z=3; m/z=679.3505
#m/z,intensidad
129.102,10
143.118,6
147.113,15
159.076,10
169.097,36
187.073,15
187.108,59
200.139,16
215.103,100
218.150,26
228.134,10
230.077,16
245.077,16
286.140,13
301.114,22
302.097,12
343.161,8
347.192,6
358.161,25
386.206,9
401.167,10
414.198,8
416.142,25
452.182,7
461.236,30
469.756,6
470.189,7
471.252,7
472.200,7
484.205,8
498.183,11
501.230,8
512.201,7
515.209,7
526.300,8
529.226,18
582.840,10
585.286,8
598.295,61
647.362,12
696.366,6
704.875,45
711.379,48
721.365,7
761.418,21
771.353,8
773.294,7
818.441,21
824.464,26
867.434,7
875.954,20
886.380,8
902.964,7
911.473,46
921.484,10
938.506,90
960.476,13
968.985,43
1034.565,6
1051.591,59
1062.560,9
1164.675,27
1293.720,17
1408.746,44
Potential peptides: {"VDADNIDELINLLHNEAK": 0.99}
Elemental formula: C87H142N24O32; Monoisotopic mass: 2035.0222 Da; Cleavages seen: 17 of 17; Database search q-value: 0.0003; Protein match: Electron transfer flavoprotein subunit beta (Celly_1955, F0RD76); Species: Cellulophaga lytica; Termini: one end was not made by the enzyme
Identified fragments: {"147.113": "y1+", "218.150": "y2+", "347.192": "y3+", "461.236": "y4+", "598.295": "y5+", "711.379": "y6+", "824.464": "y7+", "938.506": "y8+", "469.756": "y8++", "1051.591": "y9+", "526.300": "y9++", "1164.675": "y10+", "582.840": "y10++", "1293.720": "y11+", "647.362": "y11++", "1408.746": "y12+", "704.875": "y12++", "761.418": "y13++", "818.441": "y14++", "875.954": "y15++", "911.473": "y16++", "968.985": "y17++", "215.103": "b2+", "286.140": "b3+", "401.167": "b4+", "515.209": "b5+", "129.102": "y1-H2O+", "200.139": "y2-H2O+", "921.484": "y8-NH3+", "1034.565": "y9-NH3+", "696.366": "y12-NH3++", "867.434": "y15-NH3++", "902.964": "y16-NH3++", "960.476": "y17-NH3++", "498.183": "b5-NH3+", "187.108": "a2+", "159.076": "internal DA-CO", "187.073": "internal DA", "228.134": "internal NI", "230.077": "internal DN", "245.077": "internal DE", "301.114": "internal ADN", "302.097": "internal DAD", "343.161": "internal DNI", "358.161": "internal IDE", "414.198": "internal ADNI", "416.142": "internal DADN"}

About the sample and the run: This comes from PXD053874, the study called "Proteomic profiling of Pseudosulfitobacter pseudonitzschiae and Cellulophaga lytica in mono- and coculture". Species in the dataset: Cellulophaga lytica and Pseudosulfitobacter pseudonitzschiae. Sample details: material: cells from agar colonies; medium: RMAR agar (1.2% agar). Proteolytic enzyme: trypsin. The mass spectrometer used was Orbitrap Exploris 480, with HCD as the fragmentation method.